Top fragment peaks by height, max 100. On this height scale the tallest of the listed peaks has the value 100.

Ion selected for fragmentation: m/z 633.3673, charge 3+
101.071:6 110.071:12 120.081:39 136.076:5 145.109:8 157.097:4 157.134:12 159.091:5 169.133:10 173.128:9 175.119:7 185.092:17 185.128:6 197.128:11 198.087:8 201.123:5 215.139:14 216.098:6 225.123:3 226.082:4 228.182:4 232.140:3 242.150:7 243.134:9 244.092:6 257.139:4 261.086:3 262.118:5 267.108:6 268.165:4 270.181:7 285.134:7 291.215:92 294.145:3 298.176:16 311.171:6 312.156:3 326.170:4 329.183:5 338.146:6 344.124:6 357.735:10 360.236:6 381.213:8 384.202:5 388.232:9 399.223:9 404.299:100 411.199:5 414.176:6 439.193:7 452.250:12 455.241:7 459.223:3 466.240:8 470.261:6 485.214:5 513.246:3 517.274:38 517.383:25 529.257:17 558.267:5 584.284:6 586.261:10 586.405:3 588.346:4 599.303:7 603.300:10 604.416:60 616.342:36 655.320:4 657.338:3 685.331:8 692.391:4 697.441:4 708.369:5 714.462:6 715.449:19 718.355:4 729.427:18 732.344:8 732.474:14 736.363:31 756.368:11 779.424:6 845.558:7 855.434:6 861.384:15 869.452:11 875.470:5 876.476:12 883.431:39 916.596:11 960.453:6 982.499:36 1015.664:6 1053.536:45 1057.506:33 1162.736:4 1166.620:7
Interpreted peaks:
404.299 y2
291.215 y1
604.416 y4
1053.536 b10
120.081 imm. F
883.431 b8
982.499 b9
736.363 b7
517.383 y3
715.449 y5-NH3
185.092 b2
298.176 b3
732.474 y5
215.139 int(LT)
110.071 imm. H
452.250 b5-H2O
157.134 int(AL-CO)
197.128 int(LT-H2O)
916.596 y7
357.735 y5-H2O^2
399.223 b4
173.128 int(SL-CO)
381.213 b4-H2O
198.087 int(QS-H2O)
145.109 intact tag
270.181 a3
439.193 int(TAEH)
285.134 int(HF)
455.241 int(HFVA)
242.150 int(LQ)
845.558 y6
1166.620 b11
599.303 b6
267.108 int(EH)
216.098 int(QS)
338.146 int(AEH)
414.176 int(EHF)
101.071 imm. Q
311.171 int(LQS-H2O)
855.434 a8
470.261 b5
1015.664 y8
185.128 int(AL)
714.462 y5-H2O
708.369 a7
485.214 int(AEHF)
201.123 int(SL)
329.183 int(LQS)
384.202 int(HFV)
257.139 int(HF-CO)
157.097 a2
1162.736 y9
718.355 b7-H2O
586.405 y4-H2O
513.246 int(EHFV)
Top hit: (ac)-AALTAEHFVALQSLLK(itraq4) (prob. 99%)
Precursor error: +0.3 ppm
Bond coverage: 14 of 15
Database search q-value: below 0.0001
Protein: COMM domain-containing protein 9 (Commd9, Q8K2Q0)
Neutral mass: 1897.080 Da
Order not fixed by the main ion series: A1-A2

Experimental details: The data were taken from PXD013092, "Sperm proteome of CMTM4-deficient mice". Species of origin: Mus musculus. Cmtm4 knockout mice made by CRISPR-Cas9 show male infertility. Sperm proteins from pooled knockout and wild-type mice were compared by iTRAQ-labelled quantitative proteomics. Sample details: material: sperm; itraq mix: Cmtm4 knockout and wild type. Proteolysis was carried out with trypsin. Tandem mass spectra were obtained on Q Exactive.